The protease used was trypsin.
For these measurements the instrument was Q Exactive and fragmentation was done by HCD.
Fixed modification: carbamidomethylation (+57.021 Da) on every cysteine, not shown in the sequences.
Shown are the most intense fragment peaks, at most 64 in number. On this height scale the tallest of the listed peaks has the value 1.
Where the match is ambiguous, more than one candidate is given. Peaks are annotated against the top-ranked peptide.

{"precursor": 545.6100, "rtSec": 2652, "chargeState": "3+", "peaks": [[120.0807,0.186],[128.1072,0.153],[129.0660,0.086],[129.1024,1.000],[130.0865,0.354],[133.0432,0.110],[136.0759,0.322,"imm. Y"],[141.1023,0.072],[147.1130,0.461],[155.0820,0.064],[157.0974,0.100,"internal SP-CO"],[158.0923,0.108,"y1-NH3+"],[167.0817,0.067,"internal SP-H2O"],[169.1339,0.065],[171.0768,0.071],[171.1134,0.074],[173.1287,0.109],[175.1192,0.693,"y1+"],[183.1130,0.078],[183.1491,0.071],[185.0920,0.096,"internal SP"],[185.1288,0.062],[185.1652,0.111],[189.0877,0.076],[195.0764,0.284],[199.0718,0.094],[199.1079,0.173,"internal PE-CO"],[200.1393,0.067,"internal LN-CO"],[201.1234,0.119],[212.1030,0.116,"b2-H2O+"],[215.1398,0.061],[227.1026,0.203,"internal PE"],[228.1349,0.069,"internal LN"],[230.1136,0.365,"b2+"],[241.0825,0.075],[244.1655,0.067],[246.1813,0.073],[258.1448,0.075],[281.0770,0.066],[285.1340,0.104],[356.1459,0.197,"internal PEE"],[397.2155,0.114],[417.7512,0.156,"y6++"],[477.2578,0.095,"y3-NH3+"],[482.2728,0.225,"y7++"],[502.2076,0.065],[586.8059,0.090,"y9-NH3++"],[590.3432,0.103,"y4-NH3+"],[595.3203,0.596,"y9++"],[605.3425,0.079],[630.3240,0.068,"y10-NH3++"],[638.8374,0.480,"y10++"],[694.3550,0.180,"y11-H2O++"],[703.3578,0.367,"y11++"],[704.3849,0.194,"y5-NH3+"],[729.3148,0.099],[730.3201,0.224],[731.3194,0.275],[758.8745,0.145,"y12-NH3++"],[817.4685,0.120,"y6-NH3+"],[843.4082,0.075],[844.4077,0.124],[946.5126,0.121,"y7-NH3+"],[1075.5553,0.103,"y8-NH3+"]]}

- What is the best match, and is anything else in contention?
  TQESPEELNLYRR, almost certain

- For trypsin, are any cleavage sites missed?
  Missed cleavages: 1; C-terminal to R12.

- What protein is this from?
  DbpA RNA binding domain protein (TDE_2592, Q73K25), residues 26 to 38.

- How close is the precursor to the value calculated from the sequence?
  Error +1.3 ppm vs. calculated m/z 545.6093.